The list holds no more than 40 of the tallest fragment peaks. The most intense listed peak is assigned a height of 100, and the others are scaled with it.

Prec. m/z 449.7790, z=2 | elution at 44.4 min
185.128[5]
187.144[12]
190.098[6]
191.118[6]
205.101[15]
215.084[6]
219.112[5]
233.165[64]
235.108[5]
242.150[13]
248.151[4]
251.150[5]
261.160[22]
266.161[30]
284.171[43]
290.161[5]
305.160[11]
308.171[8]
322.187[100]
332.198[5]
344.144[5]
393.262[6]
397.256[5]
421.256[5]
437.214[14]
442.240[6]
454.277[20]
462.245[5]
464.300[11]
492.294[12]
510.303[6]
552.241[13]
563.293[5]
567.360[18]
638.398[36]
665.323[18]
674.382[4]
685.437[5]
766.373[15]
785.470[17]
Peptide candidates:
* LFALGLHK, near certain
PTMs: none
Calculated monoisotopic mass: 897.5436 Da
Share of listed intensity explained: 48%
Backbone bonds with an ion: 6 of 7
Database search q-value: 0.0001
Protein: Dynein heavy chain (LMXM_13_1650, E9API9)
Residues: 1453-1460
Order taken from the database: H7-K8
Fragment annotation: 233.165 (a2); 284.171 (y2); 638.398 (y6); 266.161 (y2-H2O); 261.160 (b2); 454.277 (y4); 567.360 (y5); 785.470 (y7); 242.150 (internal ALG); 308.171 (internal GLH); 332.198 (b3); 421.256 (internal LGLH); 397.256 (y3)

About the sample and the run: The sample comes from Leishmania mexicana MHOM/GT/2001/U1103. Digestion protease: trypsin. Mass spectrometer: Q Exactive. Fragmentation method: HCD.